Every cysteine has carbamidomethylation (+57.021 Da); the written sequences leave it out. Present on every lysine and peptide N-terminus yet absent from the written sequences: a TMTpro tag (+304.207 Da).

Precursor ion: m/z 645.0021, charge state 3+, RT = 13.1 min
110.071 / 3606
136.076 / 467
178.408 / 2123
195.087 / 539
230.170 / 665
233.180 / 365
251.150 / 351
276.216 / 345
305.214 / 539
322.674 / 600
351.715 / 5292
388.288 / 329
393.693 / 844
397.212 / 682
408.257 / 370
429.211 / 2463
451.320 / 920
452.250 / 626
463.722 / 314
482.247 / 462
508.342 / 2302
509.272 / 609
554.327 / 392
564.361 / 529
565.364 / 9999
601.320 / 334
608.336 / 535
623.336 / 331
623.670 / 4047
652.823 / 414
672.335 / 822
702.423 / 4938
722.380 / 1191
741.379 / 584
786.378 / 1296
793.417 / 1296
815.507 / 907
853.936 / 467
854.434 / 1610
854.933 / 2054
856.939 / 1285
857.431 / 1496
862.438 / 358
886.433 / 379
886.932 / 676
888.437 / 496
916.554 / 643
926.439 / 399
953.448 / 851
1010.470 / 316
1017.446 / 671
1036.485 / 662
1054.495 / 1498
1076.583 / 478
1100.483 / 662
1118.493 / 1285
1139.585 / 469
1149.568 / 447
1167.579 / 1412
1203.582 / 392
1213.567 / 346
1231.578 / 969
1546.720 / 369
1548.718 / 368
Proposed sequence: M[Oxidation]GYNACTLHGGK (99%)
PTMs: oxidation on M1
Formula: C70[13C]14H135N19[15N]4O24S2
Monoisotopic mass: 1931.9843 Da
Precursor error: +0.1 ppm
Organism: Homo sapiens
Neutral mass: 1931.984 Da
Order not shown by the fragments: none
Identified fragments: 565.364 y3 | 351.715 y4 2+ | 702.423 y4 | 623.670 p-CH4SO 3+ | 110.071 imm(H) | 508.342 y2 | 1054.495 b7-CH4SO | 1167.579 b8-CH4SO | 786.378 b4 | 793.417 b5-CH4SO | 1118.493 b7 | 722.380 b4-CH4SO | 1231.578 b8 | 451.320 y1 | 815.507 y5 | 953.448 b6-CH4SO | 672.335 b3 | 1017.446 b6 | 1100.483 b7-H2O | 916.554 y6 | 452.250 b1 | 509.272 b2 | 741.379 y11 2+ | 195.087 int(HG) | 305.214 intact tag | 608.336 b3-CH4SO | 1076.583 y7 | 136.076 imm(Y) | 1203.582 a8 | 408.257 y5 2+ | 251.150 int(LH) | 1213.567 b8-H2O

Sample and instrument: Taxon: Homo sapiens. Digestion was done with trypsin. These are HCD spectra acquired on Orbitrap Fusion Lumos.